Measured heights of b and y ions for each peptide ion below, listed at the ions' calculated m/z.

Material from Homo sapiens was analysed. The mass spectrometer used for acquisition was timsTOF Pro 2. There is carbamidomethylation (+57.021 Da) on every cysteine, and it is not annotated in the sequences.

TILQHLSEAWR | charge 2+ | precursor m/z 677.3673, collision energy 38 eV
[
215.139 354 b2
328.223 139 b3
361.198 165 y2
432.235 124 y3
456.282 90 b4
561.278 260 y4
593.341 399 b5
648.310 739 y5
706.425 263 b6
761.394 176 y6
898.453 999 y7
922.499 102 b8
993.536 107 b9
1026.512 170 y8
1139.596 339 y9
]

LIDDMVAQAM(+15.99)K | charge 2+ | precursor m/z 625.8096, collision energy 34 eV
[
342.202 999 b3
365.185 474 y3
457.229 423 b4
493.244 474 y4
564.281 931 y5
588.270 770 b5
663.349 491 y6
794.390 390 y7
909.417 610 y8
1024.444 889 y9
1104.506 372 b10
1137.528 406 y10
]

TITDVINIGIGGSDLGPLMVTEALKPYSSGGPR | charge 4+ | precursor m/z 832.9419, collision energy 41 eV
[
316.187 523 b3
410.701 845 y8²⁺
431.214 482 b4
473.247 440 y5
474.749 446 y9²⁺
530.282 535 b5
531.291 321 y10²⁺
560.279 494 y6
566.809 922 y11²⁺
631.330 749 y12²⁺
643.366 613 b6
681.854 583 y13²⁺
723.342 190 y7
731.388 672 y14²⁺
757.409 999 b7
796.909 660 y15²⁺
820.395 571 y8
853.451 654 y16²⁺
870.493 470 b8
901.977 559 y17²⁺
927.515 631 b9
930.488 321 y18²⁺
948.490 892 y9
987.030 607 y19²⁺
1040.599 303 b10
1044.543 714 y20²⁺
1061.574 167 y10
1088.059 428 y21²⁺
1097.620 244 b11
1116.570 422 y22²⁺
1132.611 345 y11
1145.081 583 y23²⁺
1201.623 131 y24²⁺
1230.134 434 y25²⁺
1241.674 690 b13
1261.654 535 y12
1356.701 220 b14
1362.701 262 y13
]

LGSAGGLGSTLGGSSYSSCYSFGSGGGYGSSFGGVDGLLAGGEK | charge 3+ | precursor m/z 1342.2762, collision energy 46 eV
[
390.198 738 y4
443.225 928 b6
461.235 507 y5
556.309 896 b7
574.320 460 y6
744.425 999 y8
801.410 872 b10
807.394 642 y17²⁺
859.452 690 y9
864.415 460 y19²⁺
892.926 658 y20²⁺
914.494 190 b11
936.442 856 y21²⁺
964.953 761 y22²⁺
971.516 166 b12
1015.542 182 y11
1038.487 404 y23²⁺
1072.563 404 y12
1115.569 595 b14
1163.535 634 y25²⁺
1219.632 420 y13
1287.066 539 y27²⁺
1365.664 444 b16
1393.696 71 y15
1450.717 166 y16
1452.697 333 b17
1539.729 373 b18
]